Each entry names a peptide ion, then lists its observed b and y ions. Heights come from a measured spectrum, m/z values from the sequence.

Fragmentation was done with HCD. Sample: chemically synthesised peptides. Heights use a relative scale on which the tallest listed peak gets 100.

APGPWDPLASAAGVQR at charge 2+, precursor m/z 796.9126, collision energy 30
169.0972 7 b2
175.1190 3 y1
226.1186 2 b3
303.1775 3 y2
323.1714 1 b4
459.2674 5 y4
485.2774 3 y10²⁺
509.2507 5 b5
530.3045 4 y5
601.3416 4 y6
624.2776 24 b6
684.3569 15 y13²⁺
688.3737 14 y7
712.8677 9 y14²⁺
759.4108 13 y8
761.3940 37 y15²⁺
834.4145 3 b8
872.4948 5 y9
905.4516 2 b9
969.5476 100 y10
1084.5746 20 y11
1270.6538 5 y12
1367.7067 3 y13
1424.7281 13 y14

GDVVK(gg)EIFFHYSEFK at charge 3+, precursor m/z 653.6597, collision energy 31
147.1128 23 y1
173.0557 12 b2
272.1241 56 b3
294.1812 42 y2
371.1925 10 b4
405.6927 17 y6²⁺
423.2238 6 y3
479.2269 10 y7²⁺
510.2558 13 y4
552.7611 17 y8²⁺
609.3031 15 y9²⁺
613.3304 10 b5
673.3192 30 y5
673.8244 33 y10²⁺
742.3730 6 b6
794.8934 100 y11²⁺
810.3781 26 y6
844.4276 64 y12²⁺
855.4570 5 b7
893.9618 9 y13²⁺
957.4465 24 y7
1104.5149 26 y8
1217.5990 13 y9
1346.6416 9 y10

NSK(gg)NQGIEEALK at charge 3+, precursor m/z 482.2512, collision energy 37
147.1128 48 y1
202.0822 9 b2
260.1969 38 y2
279.6352 4 b4²⁺
331.2340 36 y3
372.1752 7 b6²⁺
444.2201 14 b3
460.2766 32 y4
558.2631 8 b4
589.3192 100 y5
702.4033 25 y6
743.3431 4 b6
759.4247 39 y7
887.4833 4 y8
985.4697 2 b8
1001.5262 6 y9

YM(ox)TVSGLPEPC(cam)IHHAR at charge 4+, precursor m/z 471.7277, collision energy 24
175.1190 2 y1
246.1561 2 y2
297.4853 2 y7³⁺
311.1060 2 b2
372.8504 86 y9³⁺
383.2150 4 y3
410.5451 3 y10³⁺
412.1537 1 b3
445.7243 100 y7²⁺
510.2456 4 y8²⁺
520.2739 5 y4
558.7720 85 y9²⁺
615.3140 5 y10²⁺
633.3580 2 y5
655.2756 19 b6
751.3444 2 b13²⁺
768.3597 3 b7
793.3886 2 y6
890.4413 19 y7

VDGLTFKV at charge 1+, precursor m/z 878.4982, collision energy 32
246.1812 100 y2
272.1241 75 b3
385.2082 28 b4
393.2496 50 y3
486.2558 27 b5
494.2973 61 y4
633.3243 21 b6
664.4028 67 y6
761.4192 26 b7
779.4298 34 y7

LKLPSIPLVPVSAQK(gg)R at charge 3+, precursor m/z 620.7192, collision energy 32
175.1190 2 y1
242.1863 7 b2
270.1812 5 b5²⁺
352.1959 1 y5²⁺
355.2704 7 b3
375.2496 7 b7²⁺
401.7301 2 y6²⁺
417.2568 2 y2
431.7917 2 b8²⁺
450.2565 47 y7²⁺
452.3231 2 b4
481.3259 2 b9²⁺
499.7907 3 y8²⁺
539.3552 3 b5
545.3154 5 y3
579.3865 4 b11²⁺
604.8591 3 y10²⁺
616.3525 8 y4
652.4392 14 b6
703.3846 56 y5
749.4920 3 b7
753.4435 1 y13²⁺
802.4530 16 y6
809.9856 1 y14²⁺
862.5760 22 b8
899.5057 100 y7
961.6445 15 b9
998.5742 4 y8
1208.7109 9 y10

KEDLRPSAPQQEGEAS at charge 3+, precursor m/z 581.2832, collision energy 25
106.0499 14 y1
177.0870 24 y2
363.1510 2 y4
373.1718 2 b3
449.2431 4 b8²⁺
492.1936 2 y5
561.7988 13 b10²⁺
620.2522 1 y6
625.8280 18 b11²⁺
690.3493 28 b12²⁺
718.8600 19 b13²⁺
783.3813 100 b14²⁺
818.8999 28 b15²⁺

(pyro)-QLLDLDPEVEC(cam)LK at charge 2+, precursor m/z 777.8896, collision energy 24
147.1128 3 y1
260.1969 1 y2
338.2074 13 b3
420.2275 5 y3
437.7206 11 y7²⁺
453.2344 65 b4
495.2340 2 y8²⁺
549.2701 12 y4
551.7761 1 y9²⁺
566.3184 18 b5
609.2896 1 y10²⁺
648.3385 4 y5
665.8316 4 y11²⁺
681.3454 13 b6
778.3981 8 b7
874.4339 100 y7
907.4407 1 b8
989.4608 49 y8
1006.5092 1 b9
1102.5449 10 y9
1217.5718 6 y10

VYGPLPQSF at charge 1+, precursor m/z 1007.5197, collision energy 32
166.0863 2 y1
263.1390 1 b2
320.1605 4 b3
381.1768 5 y3
417.2133 3 b4
478.2296 100 y4
530.2973 7 b5
591.3137 3 y5
627.3501 1 b6
688.3665 5 y6
745.3879 8 y7
755.4086 2 b7
908.4512 2 y8